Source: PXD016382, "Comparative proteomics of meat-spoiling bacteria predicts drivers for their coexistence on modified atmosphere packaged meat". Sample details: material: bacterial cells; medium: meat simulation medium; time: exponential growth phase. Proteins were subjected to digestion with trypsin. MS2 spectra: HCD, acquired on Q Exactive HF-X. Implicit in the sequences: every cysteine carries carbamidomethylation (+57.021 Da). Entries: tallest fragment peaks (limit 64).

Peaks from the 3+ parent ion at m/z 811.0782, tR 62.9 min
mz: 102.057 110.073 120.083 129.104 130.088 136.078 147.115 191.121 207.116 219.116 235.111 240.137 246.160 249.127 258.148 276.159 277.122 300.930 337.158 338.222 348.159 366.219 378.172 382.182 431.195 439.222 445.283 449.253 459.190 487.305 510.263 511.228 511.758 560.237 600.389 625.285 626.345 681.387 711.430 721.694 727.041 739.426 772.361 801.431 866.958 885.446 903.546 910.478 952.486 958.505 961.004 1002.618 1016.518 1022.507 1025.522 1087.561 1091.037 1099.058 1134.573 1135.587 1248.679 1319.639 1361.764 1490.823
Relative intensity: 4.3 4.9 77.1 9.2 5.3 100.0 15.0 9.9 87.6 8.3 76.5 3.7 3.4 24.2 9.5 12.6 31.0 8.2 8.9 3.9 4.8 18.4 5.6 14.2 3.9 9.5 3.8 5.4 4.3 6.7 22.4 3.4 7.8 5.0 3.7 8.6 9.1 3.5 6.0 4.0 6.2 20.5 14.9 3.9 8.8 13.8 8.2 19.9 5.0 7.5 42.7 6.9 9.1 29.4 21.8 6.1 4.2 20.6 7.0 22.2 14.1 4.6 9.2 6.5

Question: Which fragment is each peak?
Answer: 147.115 y1 +K | 276.159 y2 +E | 439.222 y3 +Y | 510.263 y4 +A | 625.285 y5 +D | 772.361 y6 +F | 885.446 y7 +L | 1022.507 y8 +H | 511.758 y8++ | 1135.587 y9 +L | 1248.679 y10 +L | 1361.764 y11 +L | 681.387 y11++ | 1490.823 y12 +E | 866.958 y14++ +NQ | 910.478 y15++ +S | 961.004 y16++ +T | 1025.522 y17++ +E | 1099.058 y18++ +F | 1134.573 y19++ +A | 235.111 b2 +YA | 382.182 b3 +F | 511.228 b4 +E | 129.104 y1-H2O | 130.088 y1-NH3 | 258.148 y2-H2O | 378.172 y6-NH3++ | 801.431 y13-NH3++ | 952.486 y16-NH3++ | 1016.518 y17-H2O++ | 207.116 a2 | 191.121 int AF-CO | 219.116 int AF | 249.127 int FE-CO | 277.122 int FE | 348.159 int AFE | 431.195 int TSNQ | 459.190 int SNQE | 102.057 E immonium | 110.073 H immonium | 120.083 F immonium | 136.078 Y immonium

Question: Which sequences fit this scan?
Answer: YAFETSNQELLLHLFDAYEK (0.99)

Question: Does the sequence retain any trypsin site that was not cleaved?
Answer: No missed sites.